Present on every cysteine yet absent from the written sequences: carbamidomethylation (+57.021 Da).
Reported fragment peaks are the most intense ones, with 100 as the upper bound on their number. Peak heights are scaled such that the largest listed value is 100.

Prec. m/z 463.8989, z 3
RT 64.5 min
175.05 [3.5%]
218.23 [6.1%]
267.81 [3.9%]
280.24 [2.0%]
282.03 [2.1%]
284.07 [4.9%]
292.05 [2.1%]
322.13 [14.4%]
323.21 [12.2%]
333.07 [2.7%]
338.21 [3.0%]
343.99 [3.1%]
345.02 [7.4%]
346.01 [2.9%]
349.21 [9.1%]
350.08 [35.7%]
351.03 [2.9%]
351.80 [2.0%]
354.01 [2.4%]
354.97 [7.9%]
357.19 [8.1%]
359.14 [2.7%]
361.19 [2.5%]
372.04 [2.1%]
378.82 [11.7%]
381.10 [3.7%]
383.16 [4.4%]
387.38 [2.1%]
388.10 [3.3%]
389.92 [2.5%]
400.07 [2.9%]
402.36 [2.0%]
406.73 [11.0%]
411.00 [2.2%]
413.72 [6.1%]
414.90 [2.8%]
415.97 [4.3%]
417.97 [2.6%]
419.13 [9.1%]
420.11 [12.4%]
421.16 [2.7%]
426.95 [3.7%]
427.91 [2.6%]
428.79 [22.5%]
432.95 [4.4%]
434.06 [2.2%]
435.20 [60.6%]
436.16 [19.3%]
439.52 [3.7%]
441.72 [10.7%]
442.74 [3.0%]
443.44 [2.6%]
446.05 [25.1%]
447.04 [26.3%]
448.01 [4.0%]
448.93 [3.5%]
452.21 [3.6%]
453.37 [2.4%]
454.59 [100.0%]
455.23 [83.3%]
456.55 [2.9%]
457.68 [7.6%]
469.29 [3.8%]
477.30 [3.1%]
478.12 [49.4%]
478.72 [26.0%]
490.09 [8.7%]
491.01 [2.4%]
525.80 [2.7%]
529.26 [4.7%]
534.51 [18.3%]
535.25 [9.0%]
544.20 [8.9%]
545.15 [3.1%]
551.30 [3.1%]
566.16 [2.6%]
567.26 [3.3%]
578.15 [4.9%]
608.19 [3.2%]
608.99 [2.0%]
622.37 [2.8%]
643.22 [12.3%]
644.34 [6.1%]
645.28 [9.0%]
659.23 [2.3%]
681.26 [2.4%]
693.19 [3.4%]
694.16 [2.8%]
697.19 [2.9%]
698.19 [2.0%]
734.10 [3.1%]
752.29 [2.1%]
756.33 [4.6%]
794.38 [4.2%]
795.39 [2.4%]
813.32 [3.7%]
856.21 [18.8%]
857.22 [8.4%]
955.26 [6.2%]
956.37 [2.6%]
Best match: HPELTDM(diox)VIFR
Confidence: 90%
Formula: C61H96N16O19S
Calculated monoisotopic mass: 1388.6758 Da
Mass error: -0.7 ppm
Share of listed intensity explained: 26%
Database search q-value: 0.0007
Protein's organism: Escherichia coli
Peak labels:
m/z 175.05: y1+
m/z 322.13: y2+
m/z 349.21: y5++
m/z 406.73: y6++
m/z 428.79: b7++
m/z 435.20: y3+
m/z 436.16: y3+ iso1
m/z 477.30: b4+
m/z 478.12: b8++
m/z 535.25: b9++
m/z 693.19: b6+
m/z 856.21: b7+
m/z 857.22: b7+ iso1

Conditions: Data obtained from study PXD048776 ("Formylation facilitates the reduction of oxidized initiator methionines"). The sample comes from Escherichia coli. Sample conditions: method: C18 nanoLC, Orbitrap Fusion Lumos, positive mode, DDA CID. Proteins were proteolysed with trypsin. Fragmentation was carried out by CID. Fragment m/z values are accurate only to about 0.5.